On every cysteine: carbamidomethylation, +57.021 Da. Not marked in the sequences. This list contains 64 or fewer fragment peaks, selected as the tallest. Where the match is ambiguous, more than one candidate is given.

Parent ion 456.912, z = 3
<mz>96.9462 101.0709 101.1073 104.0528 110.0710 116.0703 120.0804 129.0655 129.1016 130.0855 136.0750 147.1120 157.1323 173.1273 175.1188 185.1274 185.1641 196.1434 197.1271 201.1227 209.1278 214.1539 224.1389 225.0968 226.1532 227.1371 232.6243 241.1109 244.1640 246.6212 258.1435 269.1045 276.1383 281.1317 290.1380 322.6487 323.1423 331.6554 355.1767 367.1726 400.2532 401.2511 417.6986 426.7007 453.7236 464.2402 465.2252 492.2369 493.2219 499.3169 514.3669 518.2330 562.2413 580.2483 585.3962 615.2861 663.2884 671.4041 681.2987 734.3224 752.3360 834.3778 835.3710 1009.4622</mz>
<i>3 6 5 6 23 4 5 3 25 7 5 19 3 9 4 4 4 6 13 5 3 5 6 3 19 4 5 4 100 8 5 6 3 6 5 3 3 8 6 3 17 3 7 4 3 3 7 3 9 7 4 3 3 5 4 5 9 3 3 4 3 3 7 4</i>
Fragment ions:
101.0709 a1
101.1073 imm K
104.0528 imm M
110.0710 imm H
129.1016 y1-H2O
130.0855 y1-NH3
147.1120 y1
173.1273 int. TV-CO
197.1271 int. VP
201.1227 int. TV
214.1539 a2
224.1389 b2-H2O
225.0968 int. HS
226.1532 y2-H2O
227.1371 y2-NH3
241.1109 int. MH-CO
244.1640 y2
246.6212 b4-H2O^2
258.1435 int. TVG
269.1045 int. MH
290.1380 b5-H2O^2
355.1767 b3-H2O
400.2532 y4
426.7007 b8-H2O^2
492.2369 b4-H2O
493.2219 b4-NH3
499.3169 y5
580.2483 b5-NH3
671.4041 y7
681.2987 b6-NH3
752.3360 b7-NH3
1009.4622 b10-NH3
Assignment: QIMHSTATVGVPK (confidence 0.90)
Theoretical neutral mass: 1367.7231 Da; Share of listed intensity explained: 71%; Backbone bonds with an ion: 5 of 12; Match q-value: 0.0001; From protein: Molybdopterin-synthase adenylyltransferase (moeB, A0A0K2GDY5); Position in protein: 73-85; Order not shown by the fragments: Q1-T6, A7-T8, G10-V11

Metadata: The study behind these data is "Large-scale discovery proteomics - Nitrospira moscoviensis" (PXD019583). organism=Nitrospira moscoviensis. Recorded for this sample: run type: fraction series; strain: M-1; genome: NZ_CP011801.1; material: cells; medium: NOB mineral salts medium with nitrite; setting: membrane bioreactor, steady state; extract: soluble protein fraction, high pH reversed-phase fractionated; fraction: high pH fraction 4. The protease here was trypsin. Analysis was carried out on Q Exactive.